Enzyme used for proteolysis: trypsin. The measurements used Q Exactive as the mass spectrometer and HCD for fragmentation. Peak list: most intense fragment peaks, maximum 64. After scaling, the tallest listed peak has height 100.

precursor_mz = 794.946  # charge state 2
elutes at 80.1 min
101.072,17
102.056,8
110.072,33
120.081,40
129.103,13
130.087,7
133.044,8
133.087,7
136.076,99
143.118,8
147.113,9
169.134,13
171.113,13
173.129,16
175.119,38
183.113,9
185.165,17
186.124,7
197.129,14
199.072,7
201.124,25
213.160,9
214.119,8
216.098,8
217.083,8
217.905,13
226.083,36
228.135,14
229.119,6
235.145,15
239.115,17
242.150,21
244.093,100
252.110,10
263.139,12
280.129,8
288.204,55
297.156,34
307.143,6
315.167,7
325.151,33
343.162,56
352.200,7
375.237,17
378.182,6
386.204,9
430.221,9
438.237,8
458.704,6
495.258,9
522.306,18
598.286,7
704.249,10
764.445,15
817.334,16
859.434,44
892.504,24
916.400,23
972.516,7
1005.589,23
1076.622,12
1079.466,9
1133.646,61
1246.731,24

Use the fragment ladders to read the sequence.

The precursor sits at m/z 794.946 with charge 2+, so the neutral mass is 1587.877 Da.

We read the y series from the C-terminus, starting from water plus a proton (19.018):
y1 175.119: +156.101 = R
y2 288.204: +113.085 = L/I
y3 375.237: +87.033 = S
y4 522.306: +147.069 = F
y? 764.445: +242.139 = possibly E + L/I, or K + N
y? 892.504: +128.059 = Q
y? 1005.589: +113.085 = L/I
y? 1076.622: +71.033 = A
y? 1133.646: +57.024 = G
y? 1246.731: +113.085 = L/I
Mass difference, last y ion to MH+: 342.15 = an open gap

The b-ion series, read from the N-terminus, with a start of 1.007 (one proton):
b2 244.093: +243.086 = possibly D + Q, or E + N, or G + W
b3 343.162: +99.069 = V

These singly charged ions give only part of the sequence: <243.086>VLGALQ<242.139>FSLR. L is written for L/I.

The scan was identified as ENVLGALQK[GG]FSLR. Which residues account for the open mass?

EN weighs 243.086, for the gap of 243.086.
K[GG] weighs 242.138, for the gap of 242.139.
Its calculated mass is 1587.873 Da, and the precursor gives 1587.877.

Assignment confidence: very strong, 99%
Fragment ions: 175.119 (y1), 288.204 (y2), 375.237 (y3), 522.306 (y4), 764.445 (y5), 892.504 (y6), 1005.589 (y7), 1076.622 (y8), 1133.646 (y9), 1246.731 (y10), 244.093 (b2), 343.162 (b3), 226.083 (b2-H2O), 325.151 (b3-H2O), 438.237 (b4-H2O), 495.258 (b5-H2O), 102.056 (a1), 216.098 (a2), 315.167 (a3), 143.118 (int(LG-CO)), 171.113 (int(LG)), 173.129 (int(SL-CO)), 183.113 (int(SL-H2O)), 185.165 (int(VL-CO)), 186.124 (int(NV-CO)), 201.124 (int(SL)), 213.160 (int(VL)), 214.119 (int(NV)), 242.150 (int(LQ)), 101.072 (imm. Q), 120.081 (imm. F)